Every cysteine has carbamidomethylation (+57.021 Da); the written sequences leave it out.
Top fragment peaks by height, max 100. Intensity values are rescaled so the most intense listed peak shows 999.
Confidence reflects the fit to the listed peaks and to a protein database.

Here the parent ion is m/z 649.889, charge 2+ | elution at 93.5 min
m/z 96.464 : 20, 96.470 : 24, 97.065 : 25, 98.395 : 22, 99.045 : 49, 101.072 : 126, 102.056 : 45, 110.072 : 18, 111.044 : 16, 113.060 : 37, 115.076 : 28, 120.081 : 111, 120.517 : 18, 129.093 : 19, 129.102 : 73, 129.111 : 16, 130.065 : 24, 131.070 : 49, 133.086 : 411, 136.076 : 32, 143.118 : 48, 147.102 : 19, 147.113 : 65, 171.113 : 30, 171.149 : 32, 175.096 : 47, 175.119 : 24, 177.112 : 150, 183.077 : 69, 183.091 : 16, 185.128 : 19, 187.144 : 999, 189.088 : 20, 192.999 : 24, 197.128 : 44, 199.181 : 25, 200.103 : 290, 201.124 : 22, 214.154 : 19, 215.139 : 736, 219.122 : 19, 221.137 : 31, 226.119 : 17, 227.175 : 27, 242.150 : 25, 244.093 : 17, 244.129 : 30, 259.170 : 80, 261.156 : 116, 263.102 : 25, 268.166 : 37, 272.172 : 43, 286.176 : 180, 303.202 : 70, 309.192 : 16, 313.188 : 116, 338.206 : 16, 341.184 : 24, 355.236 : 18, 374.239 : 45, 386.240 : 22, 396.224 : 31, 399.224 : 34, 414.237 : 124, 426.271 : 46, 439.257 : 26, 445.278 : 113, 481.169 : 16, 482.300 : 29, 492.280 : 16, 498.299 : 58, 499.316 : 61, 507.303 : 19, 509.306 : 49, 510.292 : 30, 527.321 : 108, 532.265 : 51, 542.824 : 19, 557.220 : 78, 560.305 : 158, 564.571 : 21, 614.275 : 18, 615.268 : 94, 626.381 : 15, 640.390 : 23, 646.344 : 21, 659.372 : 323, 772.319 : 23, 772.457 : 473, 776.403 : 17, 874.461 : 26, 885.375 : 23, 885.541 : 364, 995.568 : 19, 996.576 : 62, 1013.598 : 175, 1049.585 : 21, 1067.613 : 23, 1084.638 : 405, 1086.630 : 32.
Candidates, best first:
1. TLAQLIVDALNK (99%)
Calculated monoisotopic mass: 1297.7606 Da
Backbone bonds with an ion: 10 of 11
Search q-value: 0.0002
Protein match: non-specific serine/threonine protein kinase (WBGene00101247, A0A2A6BY02)
Location: 1553-1564
Organism: Pristionchus pacificus
Measured neutral mass: 1297.763 Da
Marked peaks: 101.07 is immonium Q; 129.10 is y1-H2O; 147.11 is y1; 185.13 is internal-LA; 187.14 is a2; 197.13 is b2-H2O; 199.18 is internal-LI-CO; 200.10 is internal-AQ; 214.15 is internal-QL-CO; 215.14 is b2; 227.18 is internal-LI; 242.15 is internal-QL; 244.13 is y2-NH3; 261.16 is y2; 268.17 is b3-H2O; 286.18 is b3; 313.19 is internal-LAQ; 355.24 is internal-QLI; 374.24 is y3; 386.24 is a4; 396.22 is b4-H2O; 399.22 is internal-IVDA; 414.24 is b4; 426.27 is internal-LAQL; 445.28 is y4; 498.30 is y9-H2O(2+); 507.30 is y9(2+); 509.31 is b5-H2O; 510.29 is b5-NH3; 527.32 is b5; 542.82 is y10(2+); 560.31 is y5; 659.37 is y6; 772.46 is y7; 885.54 is y8; 996.58 is y9-NH3; 1013.60 is y9; 1067.61 is y10-NH3; 1084.64 is y10

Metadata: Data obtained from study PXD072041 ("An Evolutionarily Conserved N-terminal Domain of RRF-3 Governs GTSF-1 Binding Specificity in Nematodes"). Species listed for the study: Caenorhabditis briggsae and Pristionchus pacificus. The study tests whether the nematode GTSF-1 binds the RNA-dependent RNA polymerase RRF-3, rather than PIWI, across nematode species, and maps the binding domain. Immunoprecipitation with mass spectrometry of GTSF-1 from gravid adult lysates of C. briggsae and P. pacificus was compared with rabbit IgG control pull-downs or gtsf-1 deletion animals, with 4 biological replicates. Recorded for this sample: material: whole animals (gravid adults); genotype: wild type; treatment: IgG control (rabbit IgG); time: adult; extract: immunoprecipitation. Protease: trypsin. Run on Q Exactive Plus, fragmented with HCD.